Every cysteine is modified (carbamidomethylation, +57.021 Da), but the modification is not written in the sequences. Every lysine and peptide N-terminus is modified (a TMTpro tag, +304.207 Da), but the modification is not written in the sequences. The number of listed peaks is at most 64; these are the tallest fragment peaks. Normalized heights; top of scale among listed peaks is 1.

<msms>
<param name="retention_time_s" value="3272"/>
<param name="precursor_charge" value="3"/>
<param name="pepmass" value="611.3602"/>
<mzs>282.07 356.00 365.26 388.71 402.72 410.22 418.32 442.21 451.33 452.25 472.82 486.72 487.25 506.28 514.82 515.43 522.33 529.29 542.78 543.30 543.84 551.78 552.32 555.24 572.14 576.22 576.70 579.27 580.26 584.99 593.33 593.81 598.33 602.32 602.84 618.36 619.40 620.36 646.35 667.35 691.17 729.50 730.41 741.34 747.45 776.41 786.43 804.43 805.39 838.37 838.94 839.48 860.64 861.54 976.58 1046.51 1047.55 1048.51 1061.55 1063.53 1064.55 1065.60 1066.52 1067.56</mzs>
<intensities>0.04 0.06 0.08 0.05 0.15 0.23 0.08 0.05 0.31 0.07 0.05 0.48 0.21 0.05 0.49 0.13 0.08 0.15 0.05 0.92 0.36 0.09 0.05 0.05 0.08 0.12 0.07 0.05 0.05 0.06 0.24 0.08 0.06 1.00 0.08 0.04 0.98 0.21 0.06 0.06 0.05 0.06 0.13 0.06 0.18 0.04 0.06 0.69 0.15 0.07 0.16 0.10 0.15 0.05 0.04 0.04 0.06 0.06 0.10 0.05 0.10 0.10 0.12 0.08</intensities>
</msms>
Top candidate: FQSHPAIQPAK
Reliability: 99%
Other candidates: none close
Chemical formula: C72[13C]14H136N18[15N]4O21
Calculated mass: 1831.0601 Da
Cleavages seen: 7 of 10
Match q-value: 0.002
Protein: Cytochrome (KY5_6932, A0A291QJF7)
Location: 144-154
Order taken from the database: F1-S3, P5-A6
Identified fragments:
b4++	402.72
y1	451.33
b6++	486.72
y7++	514.82
y2	522.33
b7++	543.30
a2	552.32
y3	619.40
y3 M+1	620.36
b3	667.35
y4-H2O	729.50
y4-NH3	730.41
y4	747.45
a4	776.41
b4-H2O	786.43
b4	804.43
b4 M+1	805.39
y5	860.64
y5 M+1	861.54

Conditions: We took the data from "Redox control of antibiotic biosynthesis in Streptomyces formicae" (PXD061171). Sampled organism(s): Streptomyces formicae. Recorded for this sample: material: whole-cell biomass; medium: SFM agar; time: 5 days growth. The enzyme used for digestion was trypsin. Instrument: Orbitrap Eclipse, CID. Fragment tolerance: 0.5 m/z.